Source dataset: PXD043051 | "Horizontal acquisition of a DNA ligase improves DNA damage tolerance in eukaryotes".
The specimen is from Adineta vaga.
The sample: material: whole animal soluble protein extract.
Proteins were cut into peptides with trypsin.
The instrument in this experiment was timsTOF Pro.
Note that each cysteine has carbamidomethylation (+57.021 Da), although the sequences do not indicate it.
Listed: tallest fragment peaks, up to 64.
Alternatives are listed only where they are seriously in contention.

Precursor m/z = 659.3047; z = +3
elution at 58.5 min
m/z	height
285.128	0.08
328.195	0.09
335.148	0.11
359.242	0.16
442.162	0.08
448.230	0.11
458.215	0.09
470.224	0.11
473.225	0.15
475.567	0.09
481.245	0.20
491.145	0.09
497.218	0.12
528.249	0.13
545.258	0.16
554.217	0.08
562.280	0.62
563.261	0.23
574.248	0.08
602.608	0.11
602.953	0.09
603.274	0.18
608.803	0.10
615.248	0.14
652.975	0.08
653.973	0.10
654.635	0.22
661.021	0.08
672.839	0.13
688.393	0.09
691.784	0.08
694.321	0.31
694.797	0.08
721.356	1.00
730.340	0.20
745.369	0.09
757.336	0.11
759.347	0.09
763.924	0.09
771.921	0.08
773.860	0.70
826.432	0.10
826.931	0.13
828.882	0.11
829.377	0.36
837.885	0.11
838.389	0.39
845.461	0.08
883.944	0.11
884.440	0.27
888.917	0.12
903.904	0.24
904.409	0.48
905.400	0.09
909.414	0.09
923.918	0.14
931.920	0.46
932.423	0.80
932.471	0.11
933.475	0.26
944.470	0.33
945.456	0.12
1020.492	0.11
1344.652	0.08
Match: LGMQSDQFHEDLTDIAR
Posterior probability: 90%
Modified residues: none
Calculated mass: 1974.9105 Da
Intensity explained: 30%
Cleavages seen: 10 of 16
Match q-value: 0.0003
Stretches of unproven order: F8-H9, E10-D11, L12-D14, I15-R17
Identified fragments: {"359.242": "y3", "602.608": "y15+++", "608.803": "y10++", "615.248": "b6-NH3", "672.839": "y11++", "688.393": "y6", "730.340": "y12++", "773.860": "y13++", "828.882": "y14-H2O++", "829.377": "y14-NH3++", "837.885": "y14++", "931.920": "y16++", "932.423": "y16++ M+1", "932.471": "y8", "1344.652": "y11"}